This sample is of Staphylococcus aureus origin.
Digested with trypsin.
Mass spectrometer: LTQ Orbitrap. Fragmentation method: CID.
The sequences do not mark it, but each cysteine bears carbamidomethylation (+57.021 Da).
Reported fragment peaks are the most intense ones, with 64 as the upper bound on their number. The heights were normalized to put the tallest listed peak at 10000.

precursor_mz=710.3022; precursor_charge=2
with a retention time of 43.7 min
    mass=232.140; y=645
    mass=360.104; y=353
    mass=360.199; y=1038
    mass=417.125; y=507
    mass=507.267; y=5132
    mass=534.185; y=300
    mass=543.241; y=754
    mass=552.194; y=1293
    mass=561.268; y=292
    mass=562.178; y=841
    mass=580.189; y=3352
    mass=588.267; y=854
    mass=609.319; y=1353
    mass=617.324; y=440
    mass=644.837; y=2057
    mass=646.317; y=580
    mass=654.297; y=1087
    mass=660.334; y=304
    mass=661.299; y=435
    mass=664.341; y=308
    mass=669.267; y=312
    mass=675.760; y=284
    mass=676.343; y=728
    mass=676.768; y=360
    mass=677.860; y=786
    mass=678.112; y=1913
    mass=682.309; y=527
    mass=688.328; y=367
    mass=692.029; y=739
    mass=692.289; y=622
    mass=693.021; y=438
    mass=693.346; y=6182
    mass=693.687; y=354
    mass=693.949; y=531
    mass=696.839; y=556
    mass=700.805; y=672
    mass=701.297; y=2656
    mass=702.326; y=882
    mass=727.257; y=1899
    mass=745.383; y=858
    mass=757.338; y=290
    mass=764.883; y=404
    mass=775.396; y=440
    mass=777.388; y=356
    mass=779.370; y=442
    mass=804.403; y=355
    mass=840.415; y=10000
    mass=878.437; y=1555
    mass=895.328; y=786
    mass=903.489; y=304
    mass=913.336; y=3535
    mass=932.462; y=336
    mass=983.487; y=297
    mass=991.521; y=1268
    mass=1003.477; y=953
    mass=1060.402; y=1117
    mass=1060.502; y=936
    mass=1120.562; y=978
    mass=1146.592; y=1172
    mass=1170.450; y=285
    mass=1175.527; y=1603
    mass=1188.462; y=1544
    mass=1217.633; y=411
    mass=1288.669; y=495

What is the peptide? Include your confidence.
DEDGYFWFQGR (almost certain)

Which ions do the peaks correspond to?
y2: 232.140
y3: 360.199
y4: 507.267
y5: 693.346
y6: 840.415
y7: 1003.477
y8: 1060.502
y9: 1175.527
y9^2: 588.267
b3: 360.104
b4: 417.125
b5: 580.189
b6: 727.257
b7: 913.336
b8: 1060.402
b9: 1188.462
b5-H2O: 562.178
b7-H2O: 895.328
b9-H2O: 1170.450
a5: 552.194
parent-H2O^2: 701.297